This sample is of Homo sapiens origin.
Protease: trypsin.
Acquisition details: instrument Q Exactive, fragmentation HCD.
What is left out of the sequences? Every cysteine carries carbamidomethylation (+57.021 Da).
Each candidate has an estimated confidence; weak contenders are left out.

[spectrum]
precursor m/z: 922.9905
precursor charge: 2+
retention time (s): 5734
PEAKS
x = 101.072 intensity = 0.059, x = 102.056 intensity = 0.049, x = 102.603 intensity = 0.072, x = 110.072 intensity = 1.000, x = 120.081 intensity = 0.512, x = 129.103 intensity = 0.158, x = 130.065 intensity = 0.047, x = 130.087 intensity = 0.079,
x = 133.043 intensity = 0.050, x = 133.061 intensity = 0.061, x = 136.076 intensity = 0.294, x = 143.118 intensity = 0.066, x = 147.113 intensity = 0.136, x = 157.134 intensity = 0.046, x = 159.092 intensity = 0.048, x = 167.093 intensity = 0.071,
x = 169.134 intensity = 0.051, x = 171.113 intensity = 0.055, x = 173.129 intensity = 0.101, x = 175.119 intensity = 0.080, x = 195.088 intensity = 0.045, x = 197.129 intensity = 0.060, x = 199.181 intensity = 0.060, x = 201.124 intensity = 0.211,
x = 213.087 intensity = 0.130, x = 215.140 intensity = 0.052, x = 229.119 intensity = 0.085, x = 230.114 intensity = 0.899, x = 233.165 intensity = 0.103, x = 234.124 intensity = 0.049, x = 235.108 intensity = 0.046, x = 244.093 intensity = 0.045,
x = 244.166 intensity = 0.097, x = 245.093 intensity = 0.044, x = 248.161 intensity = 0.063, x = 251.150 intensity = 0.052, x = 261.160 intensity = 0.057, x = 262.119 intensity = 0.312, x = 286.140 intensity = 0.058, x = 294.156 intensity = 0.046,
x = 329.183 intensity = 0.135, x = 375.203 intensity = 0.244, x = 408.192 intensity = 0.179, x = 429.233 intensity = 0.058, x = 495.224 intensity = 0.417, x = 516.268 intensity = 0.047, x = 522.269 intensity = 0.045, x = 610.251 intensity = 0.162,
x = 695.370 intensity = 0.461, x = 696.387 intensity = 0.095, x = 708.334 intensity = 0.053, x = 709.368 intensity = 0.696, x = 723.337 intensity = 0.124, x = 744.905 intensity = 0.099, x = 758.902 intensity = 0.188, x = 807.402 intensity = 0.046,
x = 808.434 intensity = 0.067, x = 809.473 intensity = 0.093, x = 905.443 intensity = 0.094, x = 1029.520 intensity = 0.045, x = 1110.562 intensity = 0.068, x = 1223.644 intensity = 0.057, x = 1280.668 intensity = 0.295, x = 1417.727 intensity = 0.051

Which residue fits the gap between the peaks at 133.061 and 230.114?
The gap is 97.053, which matches proline (P), residue mass 97.053.

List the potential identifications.
FNLLAHLADDLGHVVPN, 99%

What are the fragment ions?
imm(H) 110.072 | imm(F) 120.081 | y1 133.061 | int LG-28 143.118 | int GH-28 167.093 | int VP-28 169.134 | int LG 171.113 | int GH 195.088 | int VP 197.129 | int DL-28 201.124 | y2-17 213.087 | int DL 229.119 | y2 230.114 | a2 234.124 | b2-17 245.093 | int HL 251.150 | b2 262.119 | int DLG 286.140 | int GHV 294.156 | y3 329.183 | b3 375.203 | b6 696.387 | b13^2+ 709.368 | b14^2+ 758.902 | b15^2+ 808.434 | b7 809.473 | b10 1110.562 | b11 1223.644 | b12 1280.668 | b13 1417.727

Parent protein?
Large ribosomal subunit protein mL50 (MRPL50, Q8N5N7), residues 98 to 114.

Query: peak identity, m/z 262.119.
The signal at m/z 262.119 corresponds to b2, namely the first 2 residues (FN), charge 1+.

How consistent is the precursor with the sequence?
theoretical_mz=922.9863; error=+4.5 ppm.

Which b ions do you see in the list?
b2, b3, b6, b7, b10, b11, b12, b13, b14 and b15.